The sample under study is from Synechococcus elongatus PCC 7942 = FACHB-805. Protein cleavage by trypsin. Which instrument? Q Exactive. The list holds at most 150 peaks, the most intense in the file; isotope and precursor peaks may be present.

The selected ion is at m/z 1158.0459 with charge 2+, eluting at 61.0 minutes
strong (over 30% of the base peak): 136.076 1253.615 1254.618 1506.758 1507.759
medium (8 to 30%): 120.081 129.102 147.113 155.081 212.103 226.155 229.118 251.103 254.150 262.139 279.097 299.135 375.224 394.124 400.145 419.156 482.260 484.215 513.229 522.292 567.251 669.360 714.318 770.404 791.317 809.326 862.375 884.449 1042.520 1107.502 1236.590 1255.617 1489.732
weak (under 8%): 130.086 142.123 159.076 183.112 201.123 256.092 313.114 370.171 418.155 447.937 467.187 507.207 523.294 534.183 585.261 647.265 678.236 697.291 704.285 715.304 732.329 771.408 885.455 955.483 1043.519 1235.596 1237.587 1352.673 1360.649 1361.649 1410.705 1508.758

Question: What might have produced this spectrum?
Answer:
- LDYDGTGSPGVPNSANTFFLDK	0.99

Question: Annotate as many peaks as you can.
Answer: 120.081 = imm. F, 129.102 = y1-H2O+, 130.086 = y1-NH3+, 136.076 = imm. Y, 147.113 = y1+, 155.081 = int. PG, 159.076 = int. GT, 201.123 = a2+, 212.103 = int. PN, 229.118 = b2+, 251.103 = int. DY-CO, 254.150 = int. PGV, 262.139 = y2+, 279.097 = int. DY, 299.135 = int. PNS, 370.171 = int. PNSA, 375.224 = y3+, 394.124 = int. DYD, 484.215 = int. PNSAN, 507.207 = b4+, 522.292 = y4+, 523.294 = y4+ iso1, 585.261 = int. PNSANT, 647.265 = b6-H2O+, 669.360 = y5+, 704.285 = b7-H2O+, 770.404 = y6+, 771.408 = y6+ iso1, 791.317 = b8-H2O+, 809.326 = b8+, 884.449 = y7+, 885.455 = y7+ iso1, 955.483 = y8+, 1042.520 = y9+, 1043.519 = y9+ iso1, 1235.596 = y11-H2O+, 1236.590 = y11-NH3+, 1237.587 = y11-NH3+ iso1, 1253.615 = y11+, 1254.618 = y11+ iso1, 1255.617 = y11+ iso2, 1352.673 = y12+, 1489.732 = y14-NH3+, 1506.758 = y14+, 1507.759 = y14+ iso1, 1508.758 = y14+ iso2

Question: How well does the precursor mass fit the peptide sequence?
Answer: Theory gives m/z 1158.0450; the error is then +0.8 ppm.